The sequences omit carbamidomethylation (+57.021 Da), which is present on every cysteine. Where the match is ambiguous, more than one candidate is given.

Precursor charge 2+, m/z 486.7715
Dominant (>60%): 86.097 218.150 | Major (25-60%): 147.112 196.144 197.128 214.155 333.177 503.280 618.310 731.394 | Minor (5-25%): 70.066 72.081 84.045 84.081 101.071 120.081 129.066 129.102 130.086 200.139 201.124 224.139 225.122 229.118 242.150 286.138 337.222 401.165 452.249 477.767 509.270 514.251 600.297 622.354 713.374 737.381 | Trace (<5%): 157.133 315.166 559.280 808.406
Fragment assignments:
y1 +K: 147.11
y2 +A: 218.15
y3 +N(deam): 333.18
y5 +GL: 503.28
y6 +D: 618.31
y7 +L: 731.39
b2 +QI: 242.15
y1-H2O: 129.10
y1-NH3: 130.09
y2-H2O: 200.14
y2-NH3: 201.12
y3-H2O: 315.17
y6-H2O: 600.30
b2-H2O: 224.14
b2-NH3: 225.12
b3-H2O: 337.22
b4-H2O: 452.25
b5-H2O: 509.27
b6-H2O: 622.35
b7-H2O: 737.38
a1: 101.07
a2: 214.16
precursor-H2O++: 477.77
int(LD): 229.12
int(LDG): 286.14
int(DGLN(deam)): 401.17
imm(Q-NH3): 84.05
imm(K-NH3): 84.08
imm(L/I): 86.10
Rank 1: QILDGLN(deam)AK (prob. 99%)
Chemical formula: C42H73N11O15
Calculated monoisotopic mass: 971.5288 Da
Intensity explained: 81%
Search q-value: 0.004
Protein match: Glutaredoxin domain-containing protein (SMACR_03922, A0A8S9A1F4)
Location: 121-129
Organism: Sordaria macrospora
Neutral mass: 971.528 Da
Stretches of unproven order: Q1-I2, G5-L6

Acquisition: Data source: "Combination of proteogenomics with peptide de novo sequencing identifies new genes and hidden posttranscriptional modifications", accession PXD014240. The sample under study is from Sordaria macrospora. For digestion, trypsin was used.